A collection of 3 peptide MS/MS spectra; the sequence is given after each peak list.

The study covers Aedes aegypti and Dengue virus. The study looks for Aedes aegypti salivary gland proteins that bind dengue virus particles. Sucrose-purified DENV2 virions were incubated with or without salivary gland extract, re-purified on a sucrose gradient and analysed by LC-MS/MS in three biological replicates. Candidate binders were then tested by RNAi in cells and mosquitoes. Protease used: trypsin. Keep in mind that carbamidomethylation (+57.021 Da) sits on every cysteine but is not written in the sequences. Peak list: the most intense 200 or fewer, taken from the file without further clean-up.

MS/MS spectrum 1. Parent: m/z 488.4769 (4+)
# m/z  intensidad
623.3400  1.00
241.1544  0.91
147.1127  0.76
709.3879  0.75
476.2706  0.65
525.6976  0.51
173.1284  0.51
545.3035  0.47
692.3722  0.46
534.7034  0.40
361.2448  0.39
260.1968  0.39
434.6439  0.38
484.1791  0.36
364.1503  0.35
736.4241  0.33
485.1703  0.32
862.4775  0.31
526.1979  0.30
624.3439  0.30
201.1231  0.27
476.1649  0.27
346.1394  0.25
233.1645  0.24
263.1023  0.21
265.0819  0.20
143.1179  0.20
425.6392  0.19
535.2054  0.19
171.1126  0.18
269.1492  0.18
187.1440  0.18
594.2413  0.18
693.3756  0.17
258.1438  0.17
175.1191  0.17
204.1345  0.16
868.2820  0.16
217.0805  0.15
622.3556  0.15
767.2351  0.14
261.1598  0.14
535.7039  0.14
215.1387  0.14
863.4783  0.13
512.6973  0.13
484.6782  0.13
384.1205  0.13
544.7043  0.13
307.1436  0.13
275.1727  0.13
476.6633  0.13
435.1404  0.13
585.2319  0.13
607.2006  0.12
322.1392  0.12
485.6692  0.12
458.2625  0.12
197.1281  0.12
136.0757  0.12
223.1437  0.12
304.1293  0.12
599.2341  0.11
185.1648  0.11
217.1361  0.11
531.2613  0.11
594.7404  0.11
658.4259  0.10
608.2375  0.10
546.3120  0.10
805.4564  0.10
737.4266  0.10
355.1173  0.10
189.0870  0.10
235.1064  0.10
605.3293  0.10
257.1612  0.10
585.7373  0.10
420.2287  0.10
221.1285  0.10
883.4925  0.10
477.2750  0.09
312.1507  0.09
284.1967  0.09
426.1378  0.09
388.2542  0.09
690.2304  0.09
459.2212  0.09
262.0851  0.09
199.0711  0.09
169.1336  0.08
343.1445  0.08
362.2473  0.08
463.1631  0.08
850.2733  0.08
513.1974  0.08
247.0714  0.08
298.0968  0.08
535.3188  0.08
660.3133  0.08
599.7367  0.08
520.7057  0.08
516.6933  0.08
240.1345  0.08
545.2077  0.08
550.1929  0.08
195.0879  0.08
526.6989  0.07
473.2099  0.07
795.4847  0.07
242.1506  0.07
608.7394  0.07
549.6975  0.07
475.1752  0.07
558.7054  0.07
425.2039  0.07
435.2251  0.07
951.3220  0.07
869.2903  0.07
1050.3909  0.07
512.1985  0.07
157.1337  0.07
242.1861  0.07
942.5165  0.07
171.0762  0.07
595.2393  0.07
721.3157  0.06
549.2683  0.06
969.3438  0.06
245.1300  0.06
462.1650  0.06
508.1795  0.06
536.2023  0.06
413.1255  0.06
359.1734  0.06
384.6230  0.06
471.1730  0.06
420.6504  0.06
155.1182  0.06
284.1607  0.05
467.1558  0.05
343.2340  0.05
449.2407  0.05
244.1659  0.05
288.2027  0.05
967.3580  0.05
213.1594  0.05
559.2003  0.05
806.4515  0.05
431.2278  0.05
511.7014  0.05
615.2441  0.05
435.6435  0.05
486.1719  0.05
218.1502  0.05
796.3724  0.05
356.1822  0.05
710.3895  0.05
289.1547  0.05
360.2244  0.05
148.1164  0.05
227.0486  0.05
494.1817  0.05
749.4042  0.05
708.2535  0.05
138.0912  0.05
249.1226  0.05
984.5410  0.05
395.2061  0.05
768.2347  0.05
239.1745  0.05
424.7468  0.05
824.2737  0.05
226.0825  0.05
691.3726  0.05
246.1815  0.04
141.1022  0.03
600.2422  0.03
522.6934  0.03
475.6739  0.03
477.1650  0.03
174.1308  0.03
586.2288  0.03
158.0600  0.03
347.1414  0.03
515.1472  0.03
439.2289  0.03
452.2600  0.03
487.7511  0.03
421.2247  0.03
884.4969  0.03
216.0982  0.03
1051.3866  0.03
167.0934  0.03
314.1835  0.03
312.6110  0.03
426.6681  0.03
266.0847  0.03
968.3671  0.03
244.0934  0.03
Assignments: y1 147.1127, y1 13C 148.1164, a2 173.1284, a2 13C 174.1308, b2 201.1231, y2-H2O 242.1861, y2 260.1968, b3-H2O 343.1445, y3-H2O 343.2340, internal-DTF-H2O 346.1394, internal-DTF-H2O 13C 347.1414, internal-CGH 355.1173, y3 361.2448, y3 13C 362.2473, internal-DTF 364.1503, internal-CHD 413.1255, b7++ 426.6681, y4-H2O 458.2625, b8-H2O++ 475.1752, b8-H2O++ 13C 475.6739, y4 476.2706, y4 13C 477.2750, b8++ 484.1791, b8++ 13C 484.6782, internal-CGHC 515.1472, b9-H2O++ 525.6976, b9-H2O++ 13C 526.1979, b9-H2O++ 13C2 526.6989, b9++ 534.7034, b9++ 13C 535.2054, b9++ 13C2 535.7039, b9++ 13C3 536.2023, b10-H2O++ 599.2341, b10-H2O++ 13C 599.7367, b10-H2O++ 13C2 600.2422, y5-H2O 605.3293, b10++ 608.2375, b10++ 13C 608.7394, y5 623.3400, y5 13C 624.3439, y6 736.4241, y6 13C 737.4266, y7 883.4925, y7 13C 884.4969, b8 967.3580, b8 13C 968.3671, y8 984.5410, b9-H2O 1050.3909, b9-H2O 13C 1051.3866
Putative IDs:
1) VTCGHCHDTFLFDTLK	99%
Order taken from the database: V1-T2, C3-H7

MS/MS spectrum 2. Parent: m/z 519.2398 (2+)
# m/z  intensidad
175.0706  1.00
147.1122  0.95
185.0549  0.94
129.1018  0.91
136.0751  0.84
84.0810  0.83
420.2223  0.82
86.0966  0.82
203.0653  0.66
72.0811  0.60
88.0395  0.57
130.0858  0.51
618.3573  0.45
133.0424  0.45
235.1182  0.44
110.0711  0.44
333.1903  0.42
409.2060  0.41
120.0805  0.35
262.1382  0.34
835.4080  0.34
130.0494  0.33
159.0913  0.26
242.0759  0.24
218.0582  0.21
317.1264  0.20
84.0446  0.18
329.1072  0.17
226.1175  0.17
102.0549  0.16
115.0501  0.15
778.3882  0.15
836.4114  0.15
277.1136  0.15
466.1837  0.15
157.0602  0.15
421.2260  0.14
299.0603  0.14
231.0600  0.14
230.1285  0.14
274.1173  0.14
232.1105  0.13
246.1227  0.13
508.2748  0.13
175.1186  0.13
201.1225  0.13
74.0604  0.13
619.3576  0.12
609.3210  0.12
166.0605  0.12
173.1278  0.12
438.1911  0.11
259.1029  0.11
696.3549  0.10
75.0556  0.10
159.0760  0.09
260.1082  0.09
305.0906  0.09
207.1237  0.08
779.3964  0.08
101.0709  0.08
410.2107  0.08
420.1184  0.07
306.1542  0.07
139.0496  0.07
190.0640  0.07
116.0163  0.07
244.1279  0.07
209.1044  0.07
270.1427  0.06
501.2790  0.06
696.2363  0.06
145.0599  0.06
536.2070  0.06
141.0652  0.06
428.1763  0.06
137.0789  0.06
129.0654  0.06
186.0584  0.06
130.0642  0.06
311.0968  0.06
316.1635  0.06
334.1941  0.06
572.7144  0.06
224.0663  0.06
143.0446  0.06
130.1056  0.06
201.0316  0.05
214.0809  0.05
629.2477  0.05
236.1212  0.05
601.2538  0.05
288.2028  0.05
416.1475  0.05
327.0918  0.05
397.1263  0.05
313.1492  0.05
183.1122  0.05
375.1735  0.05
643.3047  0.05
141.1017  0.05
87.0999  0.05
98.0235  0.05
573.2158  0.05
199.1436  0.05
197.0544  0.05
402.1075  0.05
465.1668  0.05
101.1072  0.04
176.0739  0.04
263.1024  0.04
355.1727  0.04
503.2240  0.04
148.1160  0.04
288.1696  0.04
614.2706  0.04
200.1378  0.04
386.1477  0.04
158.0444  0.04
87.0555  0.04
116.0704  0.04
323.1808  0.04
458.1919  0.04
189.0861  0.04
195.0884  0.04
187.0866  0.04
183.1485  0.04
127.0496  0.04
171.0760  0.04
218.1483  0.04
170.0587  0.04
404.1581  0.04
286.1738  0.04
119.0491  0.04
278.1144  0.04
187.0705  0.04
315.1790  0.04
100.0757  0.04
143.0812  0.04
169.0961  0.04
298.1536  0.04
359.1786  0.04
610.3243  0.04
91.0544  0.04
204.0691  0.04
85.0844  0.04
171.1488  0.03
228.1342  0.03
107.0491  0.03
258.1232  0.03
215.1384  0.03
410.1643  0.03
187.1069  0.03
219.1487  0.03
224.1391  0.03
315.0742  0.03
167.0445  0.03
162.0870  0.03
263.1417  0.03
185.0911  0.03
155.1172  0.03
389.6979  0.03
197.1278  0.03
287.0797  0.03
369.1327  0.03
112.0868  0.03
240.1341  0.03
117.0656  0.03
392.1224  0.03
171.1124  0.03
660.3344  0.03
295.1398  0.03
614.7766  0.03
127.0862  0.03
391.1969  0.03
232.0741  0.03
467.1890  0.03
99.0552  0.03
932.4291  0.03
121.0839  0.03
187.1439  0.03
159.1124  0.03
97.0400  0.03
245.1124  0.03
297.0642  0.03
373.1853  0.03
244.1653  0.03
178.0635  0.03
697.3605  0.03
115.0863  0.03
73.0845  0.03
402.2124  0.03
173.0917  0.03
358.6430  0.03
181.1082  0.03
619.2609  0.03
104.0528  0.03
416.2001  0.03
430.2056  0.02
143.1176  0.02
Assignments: Imm-V 72.0811, Imm-V 13C 73.0845, Imm-K-NH3 84.0810, Imm-K-NH3 13C 85.0844, a1 88.0395, Imm-K 101.1072, internal-SG-CO 117.0656, internal-SG-H2O 127.0496, y1-H2O 129.1018, y1-NH3 130.0858, Imm-C(cam) 133.0424, internal-SG 145.0599, y1 147.1122, y1 13C 148.1160, Imm-W 159.0913, internal-VS-CO 159.1124, internal-VS-H2O 169.0961, internal-VV-CO 171.1488, a2 175.0706, a2 13C 176.0739, b2-H2O 185.0549, b2-H2O 13C 186.0584, internal-VS 187.1069, internal-GC-CO 190.0640, internal-VV 199.1436, b2 203.0653, b2 13C 204.0691, internal-GC 218.0582, b3-H2O 242.0759, internal-SW-CO 246.1227, internal-SW 274.1173, internal-VVS 286.1738, internal-SGC-H2O 287.0797, internal-SGC 305.0906, y2-H2O 315.1790, y2-NH3 316.1635, internal-GCV 317.1264, y2 333.1903, y2 13C 334.1941, internal-VSW-H2O 355.1727, internal-VSW 373.1853, y6++ 389.6979, a4 392.1224, b4-H2O 402.1075, y3-H2O 402.2124, internal-SGCV 404.1581, y7-H2O++ 409.2060, b4 420.1184, y3 420.2223, y3 13C 421.2260, y4-H2O 501.2790, y5 618.3573, y5 13C 619.3576, y6 778.3882, y6 13C 779.3964, y7 835.4080, y7 13C 836.4114
Putative IDs:
1) DSGCVVSWK	99%
Order taken from the database: D1-S2

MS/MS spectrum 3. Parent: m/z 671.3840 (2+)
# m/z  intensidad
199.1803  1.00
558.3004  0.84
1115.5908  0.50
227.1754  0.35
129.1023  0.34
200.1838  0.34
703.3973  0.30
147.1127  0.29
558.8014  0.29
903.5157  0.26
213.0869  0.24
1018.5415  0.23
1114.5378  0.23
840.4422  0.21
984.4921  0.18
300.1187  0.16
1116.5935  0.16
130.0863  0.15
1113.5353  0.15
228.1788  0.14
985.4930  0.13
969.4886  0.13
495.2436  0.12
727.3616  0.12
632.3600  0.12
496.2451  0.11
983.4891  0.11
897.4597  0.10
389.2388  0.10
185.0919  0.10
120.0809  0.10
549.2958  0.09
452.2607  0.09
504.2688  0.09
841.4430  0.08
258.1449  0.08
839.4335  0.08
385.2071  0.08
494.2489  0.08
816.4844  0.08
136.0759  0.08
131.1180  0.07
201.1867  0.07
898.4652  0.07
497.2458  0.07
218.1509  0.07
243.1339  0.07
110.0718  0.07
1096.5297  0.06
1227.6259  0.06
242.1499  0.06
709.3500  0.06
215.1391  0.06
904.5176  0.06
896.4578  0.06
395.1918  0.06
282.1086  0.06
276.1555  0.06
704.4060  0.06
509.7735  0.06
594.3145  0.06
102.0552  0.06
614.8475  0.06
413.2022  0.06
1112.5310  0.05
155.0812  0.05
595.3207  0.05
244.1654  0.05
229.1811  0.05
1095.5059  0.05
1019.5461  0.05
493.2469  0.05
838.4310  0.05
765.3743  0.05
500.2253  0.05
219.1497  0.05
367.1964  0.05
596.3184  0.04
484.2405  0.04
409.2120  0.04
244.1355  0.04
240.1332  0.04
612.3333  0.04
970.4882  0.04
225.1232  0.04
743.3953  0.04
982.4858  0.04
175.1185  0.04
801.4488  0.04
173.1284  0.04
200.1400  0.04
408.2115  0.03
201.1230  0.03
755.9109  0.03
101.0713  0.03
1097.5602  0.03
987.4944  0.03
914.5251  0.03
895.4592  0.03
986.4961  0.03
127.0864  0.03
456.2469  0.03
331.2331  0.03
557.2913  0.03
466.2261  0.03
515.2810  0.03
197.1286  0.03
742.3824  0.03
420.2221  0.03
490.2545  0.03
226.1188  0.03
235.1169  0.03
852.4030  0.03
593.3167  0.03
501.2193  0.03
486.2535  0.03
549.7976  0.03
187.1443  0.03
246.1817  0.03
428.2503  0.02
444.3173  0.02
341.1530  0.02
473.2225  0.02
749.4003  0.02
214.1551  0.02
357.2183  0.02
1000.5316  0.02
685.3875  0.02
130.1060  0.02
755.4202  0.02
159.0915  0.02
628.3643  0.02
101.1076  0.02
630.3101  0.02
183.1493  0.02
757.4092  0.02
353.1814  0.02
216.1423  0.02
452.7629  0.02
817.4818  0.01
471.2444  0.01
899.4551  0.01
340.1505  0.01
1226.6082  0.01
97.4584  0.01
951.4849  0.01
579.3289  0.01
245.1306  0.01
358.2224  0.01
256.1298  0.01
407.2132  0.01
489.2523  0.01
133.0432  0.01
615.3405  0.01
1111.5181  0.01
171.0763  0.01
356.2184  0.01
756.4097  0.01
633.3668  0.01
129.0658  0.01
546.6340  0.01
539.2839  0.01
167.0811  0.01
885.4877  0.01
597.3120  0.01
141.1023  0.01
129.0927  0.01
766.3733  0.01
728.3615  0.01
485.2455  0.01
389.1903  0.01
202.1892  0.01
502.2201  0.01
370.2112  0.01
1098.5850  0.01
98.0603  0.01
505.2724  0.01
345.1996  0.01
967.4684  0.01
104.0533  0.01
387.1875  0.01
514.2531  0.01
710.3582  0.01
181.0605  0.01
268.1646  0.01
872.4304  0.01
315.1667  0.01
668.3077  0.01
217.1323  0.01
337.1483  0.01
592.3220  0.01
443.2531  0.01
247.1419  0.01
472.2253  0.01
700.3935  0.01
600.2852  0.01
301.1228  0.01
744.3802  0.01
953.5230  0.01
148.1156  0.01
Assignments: Imm-K 101.1076, Imm-E 102.0552, y1-H2O 129.1023, y1-NH3 130.0863, y1-H2O 13C 130.1060, y1 147.1127, y1 13C 148.1156, internal-SI-CO 173.1284, internal-PD-CO 185.0919, a2 199.1803, internal-AK 200.1400, a2 13C 200.1838, internal-SI 201.1230, a2 13C2 201.1867, a2 13C3 202.1892, internal-PD 213.0869, internal-IE-CO 215.1391, internal-IE-CO 13C 216.1423, internal-IE-H2O 225.1232, b2 227.1754, internal-IE 243.1339, y2-H2O 258.1449, y2 276.1555, internal-PDS-H2O 282.1086, internal-PDS 300.1187, internal-PDS 13C 301.1228, internal-AKD 315.1667, internal-DSIA 387.1875, y3 389.2388, internal-LPDS 413.2022, internal-IAKD 428.2503, y8-H2O++ 443.2531, y8++ 452.2607, y8++ 13C 452.7629, internal-PDSIA 484.2405, internal-PDSIA 13C 485.2455, y4-H2O 486.2535, y4 504.2688, y4 13C 505.2724, y9++ 509.7735, y10-H2O++ 549.2958, y10-H2O++ 13C 549.7976, y10++ 558.3004, y10++ 13C 558.8014, internal-PDSIAK 612.3333, y11++ 614.8475, y5-NH3 615.3405, y5 632.3600, y5 13C 633.3668, y6-H2O 685.3875, y6 703.3973, y6 13C 704.4060, y7 816.4844, y7 13C 817.4818, y8 903.5157, y8 13C 904.5176, b9 953.5230, y9-H2O 1000.5316, y9 1018.5415, y9 13C 1019.5461, y10 1115.5908, y10 13C 1116.5935
Putative IDs:
1) LLPDSIAKDIEK	99%
Order taken from the database: none